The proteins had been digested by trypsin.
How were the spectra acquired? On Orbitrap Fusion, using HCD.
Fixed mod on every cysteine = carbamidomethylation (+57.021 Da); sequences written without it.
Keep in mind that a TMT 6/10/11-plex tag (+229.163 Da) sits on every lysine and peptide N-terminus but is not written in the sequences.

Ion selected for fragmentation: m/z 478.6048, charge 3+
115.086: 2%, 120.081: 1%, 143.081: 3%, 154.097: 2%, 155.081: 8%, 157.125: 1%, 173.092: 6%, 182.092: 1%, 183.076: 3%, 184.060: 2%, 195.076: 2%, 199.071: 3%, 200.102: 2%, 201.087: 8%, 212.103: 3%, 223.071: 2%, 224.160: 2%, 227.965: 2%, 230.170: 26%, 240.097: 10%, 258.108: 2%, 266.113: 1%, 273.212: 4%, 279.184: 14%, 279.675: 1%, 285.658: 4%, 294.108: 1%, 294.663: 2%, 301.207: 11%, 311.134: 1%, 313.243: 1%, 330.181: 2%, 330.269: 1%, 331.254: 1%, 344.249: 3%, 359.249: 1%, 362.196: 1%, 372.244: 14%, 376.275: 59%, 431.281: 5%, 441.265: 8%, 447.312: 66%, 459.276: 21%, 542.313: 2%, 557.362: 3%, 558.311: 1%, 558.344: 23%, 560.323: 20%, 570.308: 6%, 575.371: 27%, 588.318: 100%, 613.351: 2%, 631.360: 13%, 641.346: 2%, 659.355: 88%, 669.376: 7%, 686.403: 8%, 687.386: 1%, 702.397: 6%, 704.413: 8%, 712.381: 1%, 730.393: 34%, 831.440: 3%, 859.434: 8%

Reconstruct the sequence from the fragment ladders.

Neutral precursor mass: 1432.793 Da, from m/z 478.6048 at charge 3+.

y ladder from the C-terminus, baseline water + proton = 19.018:
y1 376.275: +357.257 = K(+229.16)
y2 447.312: +71.037 = A
y3 575.371: +128.059 = Q
y4 704.413: +129.042 = E
Difference between MH+ and the last y ion: 729.39 = a gap (residues unknown)

b ions, from the N-terminus, starting at a proton (1.007):
b1 301.207: +300.200 = A with the terminal +229.16
b2 372.244: +71.037 = A
b3 459.276: +87.032 = S
b4 588.318: +129.042 = E
b5 659.355: +71.037 = A
b6 730.393: +71.038 = A
b7 859.434: +129.041 = E
Last b ion to whole peptide (MH+, less water): 556.36 = a gap (residues unknown)

AASEAAEQAK matches; calculated mass 1432.793 Da.

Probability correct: 99%
Fragment annotation: 115.086 -> int. AA-CO; 143.081 -> int. AA; 173.092 -> int. EA-CO; 183.076 -> int. EA-H2O; 200.102 -> int. QA; 201.087 -> int. EA; 224.160 -> y2 2+; 230.170 -> cleaved tag; 240.097 -> int. EQ-H2O; 258.108 -> int. EQ; 273.212 -> a1; 279.675 -> y3-NH3 2+; 301.207 -> b1; 344.249 -> a2; 359.249 -> y1-NH3; 372.244 -> b2; 376.275 -> y1; 431.281 -> a3; 441.265 -> b3-H2O; 447.312 -> y2; 459.276 -> b3; 557.362 -> y3-H2O; 558.344 -> y3-NH3; 560.323 -> a4; 570.308 -> b4-H2O; 575.371 -> y3; 588.318 -> b4; 631.360 -> a5; 641.346 -> b5-H2O; 659.355 -> b5; 686.403 -> y4-H2O; 687.386 -> y4-NH3; 702.397 -> a6; 704.413 -> y4; 712.381 -> b6-H2O; 730.393 -> b6; 831.440 -> a7; 859.434 -> b7